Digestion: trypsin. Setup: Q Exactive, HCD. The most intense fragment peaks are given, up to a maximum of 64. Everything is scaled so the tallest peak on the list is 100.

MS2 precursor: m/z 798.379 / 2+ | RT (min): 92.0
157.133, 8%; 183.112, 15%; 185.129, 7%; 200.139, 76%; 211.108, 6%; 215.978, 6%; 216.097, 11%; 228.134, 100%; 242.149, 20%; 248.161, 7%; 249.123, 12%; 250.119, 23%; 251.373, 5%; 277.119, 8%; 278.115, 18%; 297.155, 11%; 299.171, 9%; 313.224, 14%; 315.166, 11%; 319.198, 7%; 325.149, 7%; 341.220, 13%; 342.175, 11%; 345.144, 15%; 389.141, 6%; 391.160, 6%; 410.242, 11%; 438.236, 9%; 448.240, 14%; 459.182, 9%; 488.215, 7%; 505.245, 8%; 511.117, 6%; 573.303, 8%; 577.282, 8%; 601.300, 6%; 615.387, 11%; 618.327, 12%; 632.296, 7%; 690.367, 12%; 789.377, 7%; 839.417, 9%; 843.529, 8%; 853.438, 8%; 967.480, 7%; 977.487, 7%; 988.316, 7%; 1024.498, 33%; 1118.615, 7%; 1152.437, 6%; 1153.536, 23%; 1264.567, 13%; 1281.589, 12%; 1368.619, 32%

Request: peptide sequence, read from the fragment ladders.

Precursor at m/z 798.379 and 2+, hence neutral mass 1594.743 Da.

Series: y; read from: C-terminus; start: water plus a proton (19.018):
y2 248.161: +229.143 = a gap that may be K + T (this step gives no order)
y3 319.198: +71.037 = A
y4 448.240: +129.042 = E
y5 577.282: +129.042 = E
y6 690.367: +113.085 = L/I
y7 853.438: +163.071 = Y
y8 967.480: +114.042 = N
y9 1024.498: +57.018 = G
y10 1153.536: +129.038 = E
y11 1281.589: +128.053 = Q
y12 1368.619: +87.030 = S
Mass difference, last y ion to MH+: 227.13 = a gap that may be A + R, or L/I + N, or Q + V (this step gives no order)

b ladder, starting at 1.007 for a proton, read from the N-terminus:
b2 228.134: +227.127 = a gap that may be A + R, or L/I + N, or Q + V (this step gives no order)
b3 315.166: +87.032 = S

From these steps alone: [227.127]SQEGNYLEEA[229.143]. Read L as L or I.

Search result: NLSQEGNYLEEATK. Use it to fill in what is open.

227.127 = NL (calculated 227.127)
229.143 = TK (calculated 229.143)
Calculated mass 1594.747 Da; observed 1594.743 Da.

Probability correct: 0.99
Peak annotations: 248.161: y(2); 319.198: y(3); 448.240: y(4); 577.282: y(5); 690.367: y(6); 853.438: y(7); 967.480: y(8); 1024.498: y(9); 1153.536: y(10); 1281.589: y(11); 1368.619: y(12); 228.134: b(2); 315.166: b(3); 1264.567: y(11)-17; 632.296: y(11)-18^2; 211.108: b(2)-17; 297.155: b(3)-18; 200.139: a(2); 789.377: precursor-18^2; 216.097: int(SQ); 250.119: int(NY-28); 278.115: int(NY)